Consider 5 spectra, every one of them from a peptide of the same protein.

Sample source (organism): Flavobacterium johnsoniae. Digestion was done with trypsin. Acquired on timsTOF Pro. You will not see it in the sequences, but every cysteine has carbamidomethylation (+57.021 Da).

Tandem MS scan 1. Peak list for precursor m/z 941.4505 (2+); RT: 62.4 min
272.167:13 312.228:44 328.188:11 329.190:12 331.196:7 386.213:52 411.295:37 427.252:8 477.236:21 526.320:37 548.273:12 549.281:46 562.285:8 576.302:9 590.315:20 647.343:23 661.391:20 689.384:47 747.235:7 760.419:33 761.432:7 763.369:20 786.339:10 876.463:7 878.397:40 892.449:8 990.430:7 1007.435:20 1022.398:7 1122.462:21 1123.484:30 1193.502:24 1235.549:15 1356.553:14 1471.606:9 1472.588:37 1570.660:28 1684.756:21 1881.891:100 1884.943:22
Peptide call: VVLVDYADEDDVYNPR
Confidence: 99%
Other possibilities: n/a
Identified fragments:
272.167 y2
312.228 b3
328.188 internal-LVD
386.213 y3
411.295 b4
427.252 internal-VLVD
526.320 b5
549.281 y4
661.391 a6
689.384 b6
760.419 b7
763.369 y6
878.397 y7
1007.435 y8
1122.462 y9
1193.502 y10
1356.553 y11
1570.660 y13

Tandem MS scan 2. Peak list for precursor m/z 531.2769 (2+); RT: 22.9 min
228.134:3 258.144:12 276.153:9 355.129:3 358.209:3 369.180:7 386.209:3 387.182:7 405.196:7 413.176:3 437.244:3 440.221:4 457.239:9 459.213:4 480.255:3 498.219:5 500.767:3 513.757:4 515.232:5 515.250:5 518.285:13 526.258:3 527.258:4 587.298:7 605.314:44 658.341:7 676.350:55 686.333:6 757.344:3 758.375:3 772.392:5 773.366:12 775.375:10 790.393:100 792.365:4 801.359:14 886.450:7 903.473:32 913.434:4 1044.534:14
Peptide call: GTINASLEEK
Confidence: 99%
Other possibilities: n/a
Identified fragments:
228.134 internal-IN
258.144 y2-H2O
276.153 y2
369.180 b4-NH3
387.182 y3-H2O
405.196 y3
457.239 b5
518.285 y4
526.258 b6-H2O
587.298 y5-H2O
605.314 y5
658.341 y6-H2O
676.350 y6
773.366 y7-NH3
790.393 y7
886.450 y8-NH3
903.473 y8

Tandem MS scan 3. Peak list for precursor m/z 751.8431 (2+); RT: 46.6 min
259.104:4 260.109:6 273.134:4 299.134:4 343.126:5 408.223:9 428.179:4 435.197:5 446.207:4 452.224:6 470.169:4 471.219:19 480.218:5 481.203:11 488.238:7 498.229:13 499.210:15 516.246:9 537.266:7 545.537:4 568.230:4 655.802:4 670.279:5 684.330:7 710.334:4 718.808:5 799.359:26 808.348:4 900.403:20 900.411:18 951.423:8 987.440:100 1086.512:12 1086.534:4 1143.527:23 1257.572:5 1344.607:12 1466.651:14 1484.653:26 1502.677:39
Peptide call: GTSNGVSTDFEGGFK
Confidence: 99%
Other possibilities: n/a
Identified fragments:
259.104 internal-SNG
343.126 b4-NH3
408.223 y4
498.229 b6-H2O
499.210 b6-NH3
516.246 b6
537.266 y5
684.330 y6
799.359 y7
900.411 y8
987.440 y9
1086.512 y10
1143.527 y11
1257.572 y12
1344.607 y13
1502.677 p

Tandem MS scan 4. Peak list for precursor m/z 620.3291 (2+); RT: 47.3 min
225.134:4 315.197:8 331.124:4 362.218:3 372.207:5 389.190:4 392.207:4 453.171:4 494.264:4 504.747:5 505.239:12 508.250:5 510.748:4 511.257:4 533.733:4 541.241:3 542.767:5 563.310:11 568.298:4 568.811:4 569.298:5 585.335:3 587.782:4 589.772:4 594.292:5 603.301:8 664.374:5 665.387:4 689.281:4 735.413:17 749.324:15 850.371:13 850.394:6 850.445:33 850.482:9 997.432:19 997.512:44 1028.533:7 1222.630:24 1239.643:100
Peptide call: NKFDAGLAFTR
Confidence: 99%
Other possibilities: n/a
Identified fragments:
225.134 b2-H2O
362.218 a3
372.207 b3-H2O
494.264 y4
505.239 b4
563.310 y10++
664.374 y6
735.413 y7
850.445 y8
997.512 y9
1239.643 p

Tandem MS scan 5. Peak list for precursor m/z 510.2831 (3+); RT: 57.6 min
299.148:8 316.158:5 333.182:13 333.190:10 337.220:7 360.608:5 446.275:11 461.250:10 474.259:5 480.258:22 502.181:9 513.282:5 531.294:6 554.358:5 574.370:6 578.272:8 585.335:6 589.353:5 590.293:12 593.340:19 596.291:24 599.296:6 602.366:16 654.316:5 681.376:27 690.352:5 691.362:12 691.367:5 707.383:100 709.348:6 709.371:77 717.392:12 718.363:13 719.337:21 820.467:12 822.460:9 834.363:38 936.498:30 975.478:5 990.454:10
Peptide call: RHQSSLINLFGTR
Confidence: 99%
Other possibilities: n/a
Identified fragments:
316.158 y3-NH3
333.190 y3
480.258 y4
578.272 b5-H2O
593.340 y5
596.291 b5
681.376 a6
690.352 y6-NH3
691.362 b6-H2O
707.383 y6
709.371 b6
820.467 y7
822.460 b7
936.498 b8

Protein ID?
Iron complex outermembrane recepter protein (SAMN05444388_105210, A0A1M5P2F0).

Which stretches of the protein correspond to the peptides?
GTSNGVSTDFEGGFK (84-98), RHQSSLINLFGTR (223-235), GTINASLEEK (476-485), NKFDAGLAFTR (835-845), VVLVDYADEDDVYNPR (849-864).

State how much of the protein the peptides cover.
65 of 928 residues covered (7%).